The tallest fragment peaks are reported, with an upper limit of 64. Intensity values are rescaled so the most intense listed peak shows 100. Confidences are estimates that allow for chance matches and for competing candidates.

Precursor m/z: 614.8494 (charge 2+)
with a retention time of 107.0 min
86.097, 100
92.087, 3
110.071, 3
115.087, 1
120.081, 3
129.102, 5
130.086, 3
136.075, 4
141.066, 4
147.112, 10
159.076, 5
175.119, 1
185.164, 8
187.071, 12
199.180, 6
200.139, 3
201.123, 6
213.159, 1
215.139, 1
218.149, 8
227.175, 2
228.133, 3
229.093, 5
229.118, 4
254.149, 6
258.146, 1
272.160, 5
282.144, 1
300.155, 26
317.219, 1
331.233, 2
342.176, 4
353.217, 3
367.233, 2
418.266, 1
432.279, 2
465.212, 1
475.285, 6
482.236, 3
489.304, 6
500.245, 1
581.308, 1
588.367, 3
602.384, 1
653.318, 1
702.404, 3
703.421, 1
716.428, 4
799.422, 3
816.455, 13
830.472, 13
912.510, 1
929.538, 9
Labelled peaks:
147.11: y1 +K
218.15: y2 +A
331.23: y3 +I
432.28: y4 +T
489.30: y5 +G
602.38: y6 +L
716.43: y7 +N
830.47: y8 +N
929.54: y9 +V
187.07: b2 +AD
300.16: b3 +L
129.10: y1-H2O
130.09: y1-NH3
200.14: y2-H2O
201.12: y2-NH3
912.51: y9-NH3
282.14: b3-H2O
159.08: a2
272.16: a3
185.16: int LV-CO
213.16: int LV
215.14: int TI
228.13: int NL
229.09: int NN
229.12: int DL
342.18: int NNL
86.10: L/I immonium
Peptide: ADLVNNLGTIAK
Certainty: 50%
Next best: ADLINNLGTVAK [35%]

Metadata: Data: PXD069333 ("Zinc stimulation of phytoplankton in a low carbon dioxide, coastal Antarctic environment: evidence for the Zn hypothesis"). The sample: organism: marine phytoplankton community (marine metagenome); material: seawater particulate biomass on GFF filter; setting: coastal Antarctic surface ocean, shipboard incubation; treatment: iron. Cleaved with trypsin. Run on Orbitrap Fusion.